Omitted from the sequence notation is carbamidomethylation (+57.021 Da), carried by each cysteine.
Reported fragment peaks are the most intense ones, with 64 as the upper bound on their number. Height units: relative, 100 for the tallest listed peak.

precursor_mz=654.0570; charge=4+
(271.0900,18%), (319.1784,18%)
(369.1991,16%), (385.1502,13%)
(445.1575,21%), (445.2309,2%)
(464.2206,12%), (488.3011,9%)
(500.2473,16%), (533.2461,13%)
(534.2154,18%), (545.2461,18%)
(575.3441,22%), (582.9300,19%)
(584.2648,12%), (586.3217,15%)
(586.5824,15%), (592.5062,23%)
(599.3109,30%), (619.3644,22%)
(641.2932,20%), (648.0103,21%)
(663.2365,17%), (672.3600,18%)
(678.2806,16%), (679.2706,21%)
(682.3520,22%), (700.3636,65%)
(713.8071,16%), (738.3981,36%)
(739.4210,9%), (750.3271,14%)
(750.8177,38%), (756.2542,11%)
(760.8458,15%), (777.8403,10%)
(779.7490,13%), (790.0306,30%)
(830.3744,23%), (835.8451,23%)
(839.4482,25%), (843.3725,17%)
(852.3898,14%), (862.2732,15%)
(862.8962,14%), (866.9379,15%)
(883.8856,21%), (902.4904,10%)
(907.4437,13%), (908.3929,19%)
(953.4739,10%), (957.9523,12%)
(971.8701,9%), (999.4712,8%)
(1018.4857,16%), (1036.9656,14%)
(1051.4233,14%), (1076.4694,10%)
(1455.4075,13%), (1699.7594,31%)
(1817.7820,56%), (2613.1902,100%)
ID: KVNAEGTVDTVFSEVCTYLDSLK + a calcium ion in place of two protons (+37.947 Da) (site open)
Confidence in the match: low
Competing matches: none found
Observed mass: 2612.199 Da
Fragment ions: 445.2309 = y(4)-NH3, 500.2473 = y(8)++, 575.3441 = y(5), 599.3109 = b(6), 682.3520 = b(7)-H2O, 700.3636 = b(7), 738.3981 = y(6), 750.3271 = y(12)++, 839.4482 = y(7), 999.4712 = y(8), 1076.4694 = b(19)++, 1699.7594 = y(14), 2613.1902 = prec

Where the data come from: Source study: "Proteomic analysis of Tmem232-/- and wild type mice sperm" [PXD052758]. Sample source (organism): Mus musculus. Experimental condition: material: sperm from caudal epididymis; time: 8 weeks old; multiplexed genotypes: Tmem232 knockout and wild type. The enzyme used for digestion was trypsin. The instrument used was timsTOF Pro. The software merged each recognised isotope cluster into one peak at charge 1.